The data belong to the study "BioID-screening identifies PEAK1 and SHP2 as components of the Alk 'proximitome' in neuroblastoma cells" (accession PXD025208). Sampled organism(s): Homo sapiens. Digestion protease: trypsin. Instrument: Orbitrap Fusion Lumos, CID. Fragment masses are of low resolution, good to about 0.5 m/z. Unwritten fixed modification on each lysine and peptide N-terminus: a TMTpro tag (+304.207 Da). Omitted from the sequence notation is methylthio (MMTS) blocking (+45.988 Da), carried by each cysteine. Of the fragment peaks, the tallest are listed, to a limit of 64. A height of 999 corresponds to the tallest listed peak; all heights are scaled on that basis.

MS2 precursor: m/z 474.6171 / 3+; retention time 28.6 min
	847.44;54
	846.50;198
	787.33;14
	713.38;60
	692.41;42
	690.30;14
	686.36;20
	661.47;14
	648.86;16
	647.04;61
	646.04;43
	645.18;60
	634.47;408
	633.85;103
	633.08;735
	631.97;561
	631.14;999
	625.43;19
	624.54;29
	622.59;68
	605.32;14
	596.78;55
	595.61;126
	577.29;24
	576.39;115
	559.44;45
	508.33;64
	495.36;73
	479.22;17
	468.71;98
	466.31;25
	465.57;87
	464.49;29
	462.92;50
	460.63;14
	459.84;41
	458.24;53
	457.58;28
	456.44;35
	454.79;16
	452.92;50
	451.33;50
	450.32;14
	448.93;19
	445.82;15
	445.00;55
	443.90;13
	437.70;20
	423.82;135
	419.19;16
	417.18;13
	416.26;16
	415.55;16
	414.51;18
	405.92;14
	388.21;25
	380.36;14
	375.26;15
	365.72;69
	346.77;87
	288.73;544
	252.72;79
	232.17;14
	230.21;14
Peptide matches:
1) RDPGPSGK	almost certain
Modifications: only the fixed ones | Elemental formula: C49[13C]14H106N14[15N]4O18 | Monoisotopic mass: 1420.8284 Da | Mass error: +0.8 ppm | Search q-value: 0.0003 | Source protein: G protein-regulated inducer of neurite outgrowth 1 (GPRIN1, Q7Z2K8) | Location: 289-296 | Species: Homo sapiens | Observed mass: 1420.829 Da | Residues the ladder does not order: R1-D2, P3-G4
Ions assigned:
	847.44;54 y_6 isotope
	846.50;198 y_6
	787.33;14 ?
	713.38;60 ?
	692.41;42 y_4
	690.30;14 ?
	686.36;20 ?
	661.47;14 ?
	648.86;16 ?
	647.04;61 ?
	646.04;43 ?
	645.18;60 ?
	634.47;408 ?
	633.85;103 ?
	633.08;735 ?
	631.97;561 ?
	631.14;999 ?
	625.43;19 ?
	624.54;29 ?
	622.59;68 ?
	605.32;14 ?
	596.78;55 y_3 isotope
	595.61;126 y_3
	577.29;24 ?
	576.39;115 b_2
	559.44;45 ?
	508.33;64 y_2
	495.36;73 ?
	479.22;17 ?
	468.71;98 prec-H2O+++
	466.31;25 ?
	465.57;87 ?
	464.49;29 ?
	462.92;50 ?
	460.63;14 ?
	459.84;41 ?
	458.24;53 ?
	457.58;28 ?
	456.44;35 ?
	454.79;16 ?
	452.92;50 ?
	451.33;50 y_1
	450.32;14 ?
	448.93;19 ?
	445.82;15 ?
	445.00;55 ?
	443.90;13 ?
	437.70;20 ?
	423.82;135 y_6++
	419.19;16 ?
	417.18;13 ?
	416.26;16 ?
	415.55;16 ?
	414.51;18 ?
	405.92;14 ?
	388.21;25 ?
	380.36;14 ?
	375.26;15 ?
	365.72;69 b_4++
	346.77;87 y_4++
	288.73;544 b_2++
	252.72;79 ?
	232.17;14 ?
	230.21;14 ?